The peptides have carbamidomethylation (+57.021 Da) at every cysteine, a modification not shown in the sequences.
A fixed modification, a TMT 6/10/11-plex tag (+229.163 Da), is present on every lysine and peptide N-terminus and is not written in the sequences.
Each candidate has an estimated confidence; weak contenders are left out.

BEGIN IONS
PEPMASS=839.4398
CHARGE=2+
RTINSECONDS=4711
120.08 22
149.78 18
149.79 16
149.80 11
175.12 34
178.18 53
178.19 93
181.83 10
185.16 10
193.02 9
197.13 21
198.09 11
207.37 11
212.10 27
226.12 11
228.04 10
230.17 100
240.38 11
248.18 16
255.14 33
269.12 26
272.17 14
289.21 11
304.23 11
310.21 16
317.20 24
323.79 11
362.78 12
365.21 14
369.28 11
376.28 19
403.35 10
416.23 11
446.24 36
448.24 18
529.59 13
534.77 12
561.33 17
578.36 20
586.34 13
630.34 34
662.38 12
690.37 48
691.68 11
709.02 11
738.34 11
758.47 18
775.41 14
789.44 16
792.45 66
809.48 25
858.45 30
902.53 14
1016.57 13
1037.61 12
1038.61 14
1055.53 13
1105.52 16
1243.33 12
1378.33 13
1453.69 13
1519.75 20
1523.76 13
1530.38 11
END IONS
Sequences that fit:
1. SMIEVLNTDSSPR (prob. 0.99)
PTMs: only the fixed ones | Formula: C67[13C]4H121N18[15N]O25S | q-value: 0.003 | Source protein: Tetratricopeptide repeat protein 13 (TTC13, Q8NBP0)
Annotated peaks:
m/z 175.12: y1
m/z 272.17: y2
m/z 446.24: y4
m/z 317.20: b1
m/z 448.24: b2
m/z 561.33: b3
m/z 690.37: b4
m/z 789.44: b5
m/z 902.53: b6
m/z 1016.57: b7
m/z 255.14: y2-NH3
m/z 289.21: a1
m/z 662.38: a4
m/z 230.17: intact tag

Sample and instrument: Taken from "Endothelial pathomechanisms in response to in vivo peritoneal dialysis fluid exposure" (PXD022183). Derived from Homo sapiens. The enzyme used for digestion was trypsin. How were the spectra acquired? On Q Exactive, using HCD.